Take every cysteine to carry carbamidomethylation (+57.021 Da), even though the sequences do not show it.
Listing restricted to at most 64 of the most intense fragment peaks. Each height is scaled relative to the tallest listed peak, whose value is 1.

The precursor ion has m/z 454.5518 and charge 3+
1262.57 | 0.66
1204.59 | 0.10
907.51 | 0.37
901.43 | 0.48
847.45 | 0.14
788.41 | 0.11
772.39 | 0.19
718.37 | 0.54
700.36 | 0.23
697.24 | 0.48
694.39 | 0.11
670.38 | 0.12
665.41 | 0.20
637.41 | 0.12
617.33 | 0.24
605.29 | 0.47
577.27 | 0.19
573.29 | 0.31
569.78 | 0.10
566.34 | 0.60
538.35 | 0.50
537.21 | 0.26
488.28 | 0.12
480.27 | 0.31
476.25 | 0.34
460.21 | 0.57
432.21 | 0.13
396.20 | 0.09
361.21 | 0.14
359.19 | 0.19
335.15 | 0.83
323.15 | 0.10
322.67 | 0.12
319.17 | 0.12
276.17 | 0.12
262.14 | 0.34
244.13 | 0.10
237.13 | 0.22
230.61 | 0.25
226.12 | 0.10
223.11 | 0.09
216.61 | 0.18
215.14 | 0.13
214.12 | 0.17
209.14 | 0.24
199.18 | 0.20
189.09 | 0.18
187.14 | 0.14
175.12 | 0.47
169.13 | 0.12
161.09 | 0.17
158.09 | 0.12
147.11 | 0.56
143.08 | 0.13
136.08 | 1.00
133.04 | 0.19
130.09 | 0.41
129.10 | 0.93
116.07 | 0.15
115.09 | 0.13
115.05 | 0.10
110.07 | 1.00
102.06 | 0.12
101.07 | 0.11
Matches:
  VNRPVVCSDCR | 0.99
Calculated monoisotopic mass: 1360.6340 Da
Explained intensity: 26%
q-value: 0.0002
Measured neutral mass: 1360.634 Da
Order not shown by the fragments: R3-V5, S8-D9
Peaks accounted for:
1262.57 | 0.66 y10
1204.59 | 0.10 ?
907.51 | 0.37 ?
901.43 | 0.48 ?
847.45 | 0.14 ?
788.41 | 0.11 ?
772.39 | 0.19 ?
718.37 | 0.54 ?
700.36 | 0.23 ?
697.24 | 0.48 y5
694.39 | 0.11 ?
670.38 | 0.12 ?
665.41 | 0.20 b6
637.41 | 0.12 a6
617.33 | 0.24 ?
605.29 | 0.47 ?
577.27 | 0.19 ?
573.29 | 0.31 ?
569.78 | 0.10 ?
566.34 | 0.60 b5
538.35 | 0.50 a5
537.21 | 0.26 y4
488.28 | 0.12 ?
480.27 | 0.31 ?
476.25 | 0.34 ?
460.21 | 0.57 ?
432.21 | 0.13 ?
396.20 | 0.09 ?
361.21 | 0.14 ?
359.19 | 0.19 ?
335.15 | 0.83 y2
323.15 | 0.10 ?
322.67 | 0.12 ?
319.17 | 0.12 ?
276.17 | 0.12 ?
262.14 | 0.34 ?
244.13 | 0.10 ?
237.13 | 0.22 ?
230.61 | 0.25 ?
226.12 | 0.10 ?
223.11 | 0.09 ?
216.61 | 0.18 ?
215.14 | 0.13 ?
214.12 | 0.17 b2
209.14 | 0.24 ?
199.18 | 0.20 ?
189.09 | 0.18 ?
187.14 | 0.14 ?
175.12 | 0.47 y1
169.13 | 0.12 ?
161.09 | 0.17 ?
158.09 | 0.12 y1-NH3
147.11 | 0.56 ?
143.08 | 0.13 ?
136.08 | 1.00 ?
133.04 | 0.19 imm. C(cam)
130.09 | 0.41 ?
129.10 | 0.93 ?
116.07 | 0.15 ?
115.09 | 0.13 ?
115.05 | 0.10 ?
110.07 | 1.00 ?
102.06 | 0.12 ?
101.07 | 0.11 ?

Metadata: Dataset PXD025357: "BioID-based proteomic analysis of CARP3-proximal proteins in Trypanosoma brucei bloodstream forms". Biological source: Trypanosoma brucei. Protein cleavage by trypsin. Measurements were performed with Q Exactive as the instrument. Note that fragments of known charge are reported as if singly charged.